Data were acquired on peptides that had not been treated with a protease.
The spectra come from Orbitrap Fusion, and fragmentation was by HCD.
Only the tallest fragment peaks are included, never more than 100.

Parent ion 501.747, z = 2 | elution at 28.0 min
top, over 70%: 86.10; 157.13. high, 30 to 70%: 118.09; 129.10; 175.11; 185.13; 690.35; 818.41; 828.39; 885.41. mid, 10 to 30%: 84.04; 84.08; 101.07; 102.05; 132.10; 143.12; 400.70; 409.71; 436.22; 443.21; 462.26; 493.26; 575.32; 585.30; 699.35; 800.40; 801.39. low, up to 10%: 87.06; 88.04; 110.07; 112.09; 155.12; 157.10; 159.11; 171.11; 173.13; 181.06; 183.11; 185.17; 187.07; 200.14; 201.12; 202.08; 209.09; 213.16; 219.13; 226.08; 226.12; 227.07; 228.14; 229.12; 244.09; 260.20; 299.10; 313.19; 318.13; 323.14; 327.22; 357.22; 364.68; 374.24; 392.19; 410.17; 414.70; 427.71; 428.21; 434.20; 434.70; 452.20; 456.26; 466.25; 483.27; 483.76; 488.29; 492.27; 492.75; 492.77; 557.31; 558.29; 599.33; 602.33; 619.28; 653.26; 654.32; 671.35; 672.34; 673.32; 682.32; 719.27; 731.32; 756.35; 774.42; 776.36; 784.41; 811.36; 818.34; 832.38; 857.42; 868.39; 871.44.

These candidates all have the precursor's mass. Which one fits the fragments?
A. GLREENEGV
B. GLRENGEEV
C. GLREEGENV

A, GLREENEGV.

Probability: 99%
Ion assignments:
- 84.04: imm E-H2O
- 86.10: imm L/I
- 87.06: imm N
- 102.05: imm E
- 112.09: imm R-NH3
- 118.09: y1
- 143.12: a2
- 157.10: y2-H2O
- 171.11: b2
- 175.11: y2
- 327.22: b3
- 414.70: b7++
- 434.20: b8-H2O++
- 434.70: b8-NH3++
- 443.21: b8++
- 456.26: b4
- 492.75: parent-H2O++
- 557.31: a5
- 585.30: b5
- 671.35: a6
- 682.32: b6-NH3
- 699.35: b6
- 800.40: a7
- 811.36: b7-NH3
- 828.39: b7
- 832.38: y7
- 857.42: a8
- 868.39: b8-NH3
- 885.41: b8
Probably co-isolated: ALQDSNNKL (2+), giving y1 132.10, b2 185.13, y2 260.20, b3 313.19, y3 374.24, b4 428.21, y4 488.29, y5 575.32, y6 690.35, y7 818.41, b8 871.44